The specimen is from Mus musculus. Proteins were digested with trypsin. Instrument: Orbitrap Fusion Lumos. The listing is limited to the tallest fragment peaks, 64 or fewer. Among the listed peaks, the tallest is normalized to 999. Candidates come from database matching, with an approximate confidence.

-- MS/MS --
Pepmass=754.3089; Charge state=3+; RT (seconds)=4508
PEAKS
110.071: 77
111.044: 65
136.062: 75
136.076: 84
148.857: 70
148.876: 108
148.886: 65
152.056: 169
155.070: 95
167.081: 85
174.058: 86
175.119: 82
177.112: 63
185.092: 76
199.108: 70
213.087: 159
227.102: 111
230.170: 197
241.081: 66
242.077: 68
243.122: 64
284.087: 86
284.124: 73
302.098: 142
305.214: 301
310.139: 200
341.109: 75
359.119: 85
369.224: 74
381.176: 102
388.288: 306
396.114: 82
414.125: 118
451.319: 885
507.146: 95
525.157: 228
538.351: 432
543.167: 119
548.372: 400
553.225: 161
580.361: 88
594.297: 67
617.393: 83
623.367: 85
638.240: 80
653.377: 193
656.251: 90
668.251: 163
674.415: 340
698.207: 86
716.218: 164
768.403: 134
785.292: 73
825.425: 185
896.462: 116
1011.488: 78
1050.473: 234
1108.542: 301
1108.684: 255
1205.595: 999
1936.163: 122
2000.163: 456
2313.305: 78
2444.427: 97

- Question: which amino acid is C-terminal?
  Lysine, i.e. K.

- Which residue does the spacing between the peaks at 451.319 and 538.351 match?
  The interval measures 87.032 and matches serine (S), residue mass 87.032.

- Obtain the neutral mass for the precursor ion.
  Subtract 1.00728 from the m/z and multiply the result by 3: 2259.905 Da.

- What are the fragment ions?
  y9 (1205.60), y1 (451.32), y2 (538.35), y8 (1108.54), cleaved tag (305.21), int(S[+79.9663]DLE) (525.16), int(PPD) (310.14), y3 (653.38), y5 (825.43), b7-H3PO4 (716.22), int(PPDAGD) (553.23), int(EGD) (302.10), y4 (768.40), y6 (896.46), int(PPDA) (381.18), b1 (174.06), int(EGD-H2O) (284.09), int(EGDG) (359.12), int(S[+79.9663]DL) (396.11), y7 (1011.49), int(PDA) (284.12), y9-H2O 2+ (594.30)

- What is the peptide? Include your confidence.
  [+42.0106]-MEGDGS[+79.9663]DLEPPDAGDDSK[+304.2071]
Conf.: 99%
Competing matches: n/a

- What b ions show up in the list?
  b1.

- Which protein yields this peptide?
  CXXC-type zinc finger protein 1 (Cxxc1, Q9CWW7), residues 1 to 18.

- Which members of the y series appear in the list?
  y1, y2, y3, y4, y5, y6, y7, y8 and y9.